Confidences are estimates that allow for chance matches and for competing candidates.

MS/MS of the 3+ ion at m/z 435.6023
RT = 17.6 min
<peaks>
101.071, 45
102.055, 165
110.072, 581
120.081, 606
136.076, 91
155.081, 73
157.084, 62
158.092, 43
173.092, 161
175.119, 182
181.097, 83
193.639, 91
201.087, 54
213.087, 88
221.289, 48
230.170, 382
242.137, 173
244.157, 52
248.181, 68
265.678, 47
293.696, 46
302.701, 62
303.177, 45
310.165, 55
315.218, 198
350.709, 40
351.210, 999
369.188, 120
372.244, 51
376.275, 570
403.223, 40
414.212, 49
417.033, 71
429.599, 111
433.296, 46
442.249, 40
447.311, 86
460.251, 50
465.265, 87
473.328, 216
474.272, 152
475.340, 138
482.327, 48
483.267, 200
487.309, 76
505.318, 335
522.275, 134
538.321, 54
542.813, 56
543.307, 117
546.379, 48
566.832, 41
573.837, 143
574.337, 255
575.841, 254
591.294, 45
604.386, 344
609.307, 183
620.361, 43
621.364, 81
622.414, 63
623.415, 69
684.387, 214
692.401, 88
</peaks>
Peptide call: [TMT6plex]-RLSDVEK[TMT6plex]
Posterior probability: 0.99
Elemental formula: C51[13C]8H103N13[15N]2O17
Error: -1.1 ppm
Matched intensity: 38%
Source protein: ATP synthase subunit b (atpF, A0A6P1ZK30)
Protein positions: 93-99
Organism: Oceanidesulfovibrio marinus
Stretches of unproven order: L2-S3
Peak assignments:
| m/z | ion |
|---|---|
| 102.055 | imm E |
| 193.639 | b1^2 |
| 230.170 | whole tag |
| 244.157 | y2-H2O^2 |
| 293.696 | b3^2 |
| 351.210 | b4^2 |
| 376.275 | y1 |
| 429.599 | p-H2O^3 |
| 465.265 | b6^2 |
| 482.327 | b2-NH3 |
| 487.309 | y2-H2O |
| 505.318 | y2 |
| 604.386 | y3 |
| 684.387 | b4-NH3 |

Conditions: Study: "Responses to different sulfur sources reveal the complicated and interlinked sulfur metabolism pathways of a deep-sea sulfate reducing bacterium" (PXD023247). Source organism: Oceanidesulfovibrio marinus. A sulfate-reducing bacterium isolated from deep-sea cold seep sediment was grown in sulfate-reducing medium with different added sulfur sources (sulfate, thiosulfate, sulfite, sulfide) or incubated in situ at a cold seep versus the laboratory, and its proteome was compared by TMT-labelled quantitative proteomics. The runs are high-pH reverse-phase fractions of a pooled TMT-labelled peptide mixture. Conditions of this sample: run type: fraction series; strain: CS1; material: cells. The sample was digested using trypsin. MS instrument: Q Exactive Plus | fragmentation: HCD.